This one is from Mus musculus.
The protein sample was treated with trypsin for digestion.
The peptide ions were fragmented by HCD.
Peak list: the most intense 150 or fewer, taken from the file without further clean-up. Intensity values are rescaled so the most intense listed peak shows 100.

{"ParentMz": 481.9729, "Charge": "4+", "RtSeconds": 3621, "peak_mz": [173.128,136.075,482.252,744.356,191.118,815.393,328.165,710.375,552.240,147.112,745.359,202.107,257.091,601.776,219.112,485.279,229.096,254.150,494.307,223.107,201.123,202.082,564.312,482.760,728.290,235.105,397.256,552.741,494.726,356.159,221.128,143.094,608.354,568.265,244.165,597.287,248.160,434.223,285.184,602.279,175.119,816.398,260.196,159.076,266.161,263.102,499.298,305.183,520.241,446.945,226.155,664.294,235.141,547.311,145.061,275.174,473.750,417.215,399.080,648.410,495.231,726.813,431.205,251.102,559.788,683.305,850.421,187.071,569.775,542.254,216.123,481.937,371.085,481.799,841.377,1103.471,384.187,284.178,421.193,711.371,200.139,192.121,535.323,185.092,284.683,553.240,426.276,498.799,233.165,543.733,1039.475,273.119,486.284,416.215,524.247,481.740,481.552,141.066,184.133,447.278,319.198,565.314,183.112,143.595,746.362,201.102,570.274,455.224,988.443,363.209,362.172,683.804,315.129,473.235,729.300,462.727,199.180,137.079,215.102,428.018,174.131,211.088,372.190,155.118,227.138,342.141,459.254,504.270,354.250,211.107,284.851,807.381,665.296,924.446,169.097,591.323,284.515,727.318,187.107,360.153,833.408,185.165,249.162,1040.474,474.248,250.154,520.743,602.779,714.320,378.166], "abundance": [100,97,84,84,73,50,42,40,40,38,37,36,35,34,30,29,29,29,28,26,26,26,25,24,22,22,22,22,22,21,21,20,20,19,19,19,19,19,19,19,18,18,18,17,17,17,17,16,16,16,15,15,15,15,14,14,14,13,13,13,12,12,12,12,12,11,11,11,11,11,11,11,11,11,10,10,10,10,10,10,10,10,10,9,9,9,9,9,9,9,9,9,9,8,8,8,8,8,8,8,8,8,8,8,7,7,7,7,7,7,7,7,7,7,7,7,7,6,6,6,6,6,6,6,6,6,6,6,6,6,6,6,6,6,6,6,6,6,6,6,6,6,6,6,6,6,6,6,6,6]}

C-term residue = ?
K, lysine.

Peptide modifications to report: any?
Yes. Present: carbamidomethylation on C13 and oxidation on M15.

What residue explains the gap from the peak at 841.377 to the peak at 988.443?
The spacing comes out at 147.066. That corresponds to phenylalanine (F), residue mass 147.068.

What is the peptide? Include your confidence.
* SLSGGASYVDFLC(+57.02)HM(+15.99)HK	99%

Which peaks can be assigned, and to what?
147.112 [y1 +K] | 431.205 [y3 +M(+15.99)H] | 568.265 [y4 +H] | 728.290 [y5 +C(+57.02)] | 841.377 [y6 +L] | 421.193 [y6(2+)] | 988.443 [y7 +F] | 494.726 [y7(2+)] | 1103.471 [y8 +D] | 552.240 [y8(2+)] | 601.776 [y9(2+) +V] | 683.305 [y10(2+) +Y] | 726.813 [y11(2+) +S] | 201.123 [b2 +SL] | 473.235 [b6] | 266.161 [y2-H2O] | 664.294 [y5-CH4SO] | 924.446 [y7-CH4SO] | 462.727 [y7-CH4SO(2+)] | 1039.475 [y8-CH4SO] | 520.241 [y8-CH4SO(2+)] | 543.733 [y8-NH3(2+)] | 569.775 [y9-CH4SO(2+)] | 183.112 [b2-H2O] | 384.187 [b5-H2O] | 455.224 [b6-H2O] | 542.254 [b7-H2O] | 173.128 [a2] | 202.082 [internal-SGG] | 273.119 [internal-SGGA] | 362.172 [internal-VDF] | 378.166 [internal-YVD] | 136.075 [imm(Y)] | 137.079 [imm(Y) isotope] | 174.131 [a2 isotope] | 495.231 [y7(2+) isotope] | 520.743 [y8-CH4SO(2+) isotope] | 552.741 [y8(2+) isotope] | 553.240 [y8(2+) 2nd isotope] | 570.274 [y9-CH4SO(2+) isotope] | 602.279 [y9(2+) isotope] | 602.779 [y9(2+) 2nd isotope] | 665.296 [y5-CH4SO isotope] | 683.804 [y10(2+) isotope] | 727.318 [y11(2+) isotope] | 729.300 [y5 isotope] | 1040.474 [y8-CH4SO isotope]
Looks chimeric with: FAFDYATK, charge 2, m/z 481.73; its peaks: 219.112 [b2] | 248.160 [y2] | 319.198 [y3] | 597.287 [y5] | 744.356 [y6] | 815.393 [y7]